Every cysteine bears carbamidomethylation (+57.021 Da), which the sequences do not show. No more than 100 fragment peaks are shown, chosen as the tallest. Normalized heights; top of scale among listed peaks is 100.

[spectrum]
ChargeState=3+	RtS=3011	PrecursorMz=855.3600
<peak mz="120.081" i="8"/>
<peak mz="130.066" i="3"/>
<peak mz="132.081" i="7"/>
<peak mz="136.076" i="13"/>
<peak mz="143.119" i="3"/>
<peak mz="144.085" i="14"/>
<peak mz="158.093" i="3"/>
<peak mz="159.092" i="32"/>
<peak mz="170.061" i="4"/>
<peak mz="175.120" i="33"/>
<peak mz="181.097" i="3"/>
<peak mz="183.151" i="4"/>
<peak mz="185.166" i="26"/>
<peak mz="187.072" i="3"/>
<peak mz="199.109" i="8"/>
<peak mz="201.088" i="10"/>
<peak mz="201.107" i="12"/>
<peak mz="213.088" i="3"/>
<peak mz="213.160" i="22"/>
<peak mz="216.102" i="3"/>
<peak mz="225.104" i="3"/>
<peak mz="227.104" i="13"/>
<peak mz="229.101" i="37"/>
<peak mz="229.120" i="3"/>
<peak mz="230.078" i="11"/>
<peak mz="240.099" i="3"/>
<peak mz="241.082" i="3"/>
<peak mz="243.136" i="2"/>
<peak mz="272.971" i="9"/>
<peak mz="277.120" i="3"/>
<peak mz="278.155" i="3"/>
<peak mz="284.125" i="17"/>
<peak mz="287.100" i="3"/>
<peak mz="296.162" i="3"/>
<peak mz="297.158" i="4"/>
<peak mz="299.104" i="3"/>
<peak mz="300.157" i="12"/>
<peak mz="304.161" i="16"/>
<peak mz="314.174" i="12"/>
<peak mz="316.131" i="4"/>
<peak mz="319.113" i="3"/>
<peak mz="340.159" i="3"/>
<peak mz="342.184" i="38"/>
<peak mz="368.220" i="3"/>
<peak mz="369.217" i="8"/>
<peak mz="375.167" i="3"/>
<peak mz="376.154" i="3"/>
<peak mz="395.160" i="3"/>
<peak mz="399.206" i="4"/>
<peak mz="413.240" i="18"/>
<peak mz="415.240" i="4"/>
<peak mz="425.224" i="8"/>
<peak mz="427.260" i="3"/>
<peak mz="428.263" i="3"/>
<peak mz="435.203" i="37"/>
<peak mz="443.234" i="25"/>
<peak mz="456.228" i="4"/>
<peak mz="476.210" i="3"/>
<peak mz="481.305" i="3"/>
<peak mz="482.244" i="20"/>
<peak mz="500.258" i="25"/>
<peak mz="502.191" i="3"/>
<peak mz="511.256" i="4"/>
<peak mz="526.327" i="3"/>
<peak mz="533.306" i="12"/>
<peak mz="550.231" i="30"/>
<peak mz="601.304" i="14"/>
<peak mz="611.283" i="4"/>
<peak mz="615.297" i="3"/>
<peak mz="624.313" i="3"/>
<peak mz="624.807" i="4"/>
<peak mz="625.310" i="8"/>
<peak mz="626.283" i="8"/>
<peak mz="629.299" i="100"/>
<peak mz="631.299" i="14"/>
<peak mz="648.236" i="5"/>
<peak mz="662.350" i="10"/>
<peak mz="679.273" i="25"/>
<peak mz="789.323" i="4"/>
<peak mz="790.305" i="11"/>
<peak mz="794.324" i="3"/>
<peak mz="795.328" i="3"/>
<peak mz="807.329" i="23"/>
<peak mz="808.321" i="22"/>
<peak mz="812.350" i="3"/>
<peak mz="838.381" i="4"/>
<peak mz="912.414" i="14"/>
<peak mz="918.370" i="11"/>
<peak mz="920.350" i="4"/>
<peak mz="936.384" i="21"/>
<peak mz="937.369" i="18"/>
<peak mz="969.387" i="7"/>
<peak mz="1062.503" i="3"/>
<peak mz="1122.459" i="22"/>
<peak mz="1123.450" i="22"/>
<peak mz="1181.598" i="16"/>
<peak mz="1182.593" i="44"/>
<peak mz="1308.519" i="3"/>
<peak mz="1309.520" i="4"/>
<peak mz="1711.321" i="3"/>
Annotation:
175.120  y1
304.161  y2
435.203  y3
550.231  y4
679.273  y5
807.329  y6
936.384  y7
1122.459  y8
1308.519  y10
158.093  y1-NH3
789.323  y6-H2O
790.305  y6-NH3
395.160  y6-H2O^2
918.370  y7-H2O
284.125  internal GEP
287.100  internal NDG
300.157  internal EGL
511.256  internal PEGLN
626.283  internal PEGLND
159.092  imm(W)
1309.520  y10+i
First choice: [Acetyl]-MGLTGEPEGLNDGEWEQEDMER [90%]
PTMs: acetylation on the N-terminus
Theoretical neutral mass: 2563.0479 Da
Precursor error: +4.0 ppm
Bonds covered: 9 of 21

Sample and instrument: The sample was sourced from Homo sapiens. The enzyme used for digestion was trypsin. Spectra were acquired by HCD fragmentation.